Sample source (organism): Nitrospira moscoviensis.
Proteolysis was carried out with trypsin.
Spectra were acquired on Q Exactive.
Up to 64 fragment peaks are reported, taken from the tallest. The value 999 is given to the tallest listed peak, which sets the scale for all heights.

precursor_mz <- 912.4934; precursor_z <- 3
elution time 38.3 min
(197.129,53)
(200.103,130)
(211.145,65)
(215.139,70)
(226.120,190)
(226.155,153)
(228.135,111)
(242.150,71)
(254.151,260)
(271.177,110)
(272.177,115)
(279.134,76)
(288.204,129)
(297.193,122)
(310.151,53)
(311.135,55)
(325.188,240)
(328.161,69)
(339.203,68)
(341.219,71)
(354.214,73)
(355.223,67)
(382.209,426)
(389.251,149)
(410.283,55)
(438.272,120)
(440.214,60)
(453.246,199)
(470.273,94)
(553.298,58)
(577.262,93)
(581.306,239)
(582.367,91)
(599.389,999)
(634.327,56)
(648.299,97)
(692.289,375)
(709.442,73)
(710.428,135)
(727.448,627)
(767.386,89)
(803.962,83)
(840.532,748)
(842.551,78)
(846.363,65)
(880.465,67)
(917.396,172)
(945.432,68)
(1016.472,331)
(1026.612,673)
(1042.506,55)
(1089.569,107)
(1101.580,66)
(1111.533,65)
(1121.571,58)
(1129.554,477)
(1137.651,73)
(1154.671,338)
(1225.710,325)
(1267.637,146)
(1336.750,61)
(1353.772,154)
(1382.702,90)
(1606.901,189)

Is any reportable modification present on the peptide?
The answer is no.

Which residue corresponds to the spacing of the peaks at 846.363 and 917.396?
The match is alanine (A): gap 71.033, residue mass 71.037.

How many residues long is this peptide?
25 residues.

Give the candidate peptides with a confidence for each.
DKEGFDPGAVIPGVQAQWIQPLTIR (confidence 0.99)

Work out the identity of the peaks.
197.13 is int. LT-H2O; 200.10 is int. QA; 211.15 is int. IP; 215.14 is int. LT; 226.12 is b2-H2O+; 228.14 is int. VQ; 242.15 is int. IQ; 254.15 is int. PGV; 271.18 is y2-NH3+; 288.20 is y2+; 325.19 is int. PGAV; 328.16 is int. QAQ; 339.20 is int. IQP; 341.22 is int. GAVI; 355.22 is y6-H2O++; 382.21 is int. PGVQ; 389.25 is y3+; 438.27 is int. PGAVI; 453.25 is int. PGVQA; 577.26 is b5+; 581.31 is int. PGVQAQ; 582.37 is y5-NH3+; 599.39 is y5+; 692.29 is b6+; 709.44 is y6-H2O+; 710.43 is y6-NH3+; 727.45 is y6+; 803.96 is y14++; 840.53 is y7+; 846.36 is b8+; 917.40 is b9+; 1016.47 is b10+; 1026.61 is y8+; 1111.53 is b11-H2O+; 1129.55 is b11+; 1137.65 is y9-NH3+; 1154.67 is y9+; 1225.71 is y10+; 1336.75 is y11-NH3+; 1353.77 is y11+; 1382.70 is b14+; 1606.90 is y14+

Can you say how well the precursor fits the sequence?
By calculation the m/z is 912.4887, which means an error of +5.2 ppm.

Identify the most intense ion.
m/z 599.389 = y5+; the last 5 residues (PLTIR), charge 1+.